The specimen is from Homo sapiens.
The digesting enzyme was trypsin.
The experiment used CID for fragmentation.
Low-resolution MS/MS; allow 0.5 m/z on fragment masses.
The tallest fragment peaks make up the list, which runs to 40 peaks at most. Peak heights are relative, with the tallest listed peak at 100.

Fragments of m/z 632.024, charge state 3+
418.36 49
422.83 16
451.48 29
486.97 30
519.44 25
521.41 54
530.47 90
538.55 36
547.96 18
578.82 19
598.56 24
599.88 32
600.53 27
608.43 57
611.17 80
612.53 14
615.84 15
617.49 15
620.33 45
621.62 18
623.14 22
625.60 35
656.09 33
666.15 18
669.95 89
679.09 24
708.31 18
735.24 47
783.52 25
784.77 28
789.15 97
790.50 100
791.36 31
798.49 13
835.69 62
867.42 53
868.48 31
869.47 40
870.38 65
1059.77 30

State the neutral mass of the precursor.
1893.050 Da, calculated as (m/z − 1.00728) × 3.

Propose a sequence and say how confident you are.
[+304.2071]-SHISDQSPLSSK[+304.2071], 0.99

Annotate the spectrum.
{"451.48": "y1", "538.55": "y2", "625.60": "y3", "835.69": "y5", "422.83": "b5++", "486.97": "b6++", "1059.77": "b7", "530.47": "b7++", "578.82": "b8++", "679.09": "b10++"}